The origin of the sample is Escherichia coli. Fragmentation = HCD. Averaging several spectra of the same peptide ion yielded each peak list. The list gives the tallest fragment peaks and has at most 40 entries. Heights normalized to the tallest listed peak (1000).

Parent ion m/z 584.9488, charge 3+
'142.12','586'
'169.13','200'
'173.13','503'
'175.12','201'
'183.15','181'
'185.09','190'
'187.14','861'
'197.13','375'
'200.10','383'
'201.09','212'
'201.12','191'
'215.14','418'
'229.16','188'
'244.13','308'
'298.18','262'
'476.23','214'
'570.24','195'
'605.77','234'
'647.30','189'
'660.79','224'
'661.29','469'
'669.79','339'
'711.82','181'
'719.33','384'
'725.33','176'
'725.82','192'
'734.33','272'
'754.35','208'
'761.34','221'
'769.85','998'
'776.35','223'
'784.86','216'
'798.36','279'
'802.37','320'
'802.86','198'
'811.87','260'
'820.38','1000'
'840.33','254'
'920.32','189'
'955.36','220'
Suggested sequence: ITTVQAAIDYINGHQA plus a potassium ion in place of a proton (+37.956 Da), site not determined
How sure: near certain
Not ruled out: none close
Fragment ions: internal TV-CO 173.13, a2 187.14, b2-H2O 197.13, y2-H2O 200.10, y2-NH3 201.09, internal TV 201.12, b2 215.14, b3-H2O 298.18, y10²⁺ 570.24, y11²⁺ 605.77, y12-H2O²⁺ 660.79, y12-NH3²⁺ 661.29, y12²⁺ 669.79, y13²⁺ 719.33, y14-NH3²⁺ 761.34, y14²⁺ 769.85, y7 802.37, y15-NH3²⁺ 811.87, y15²⁺ 820.38, y8 955.36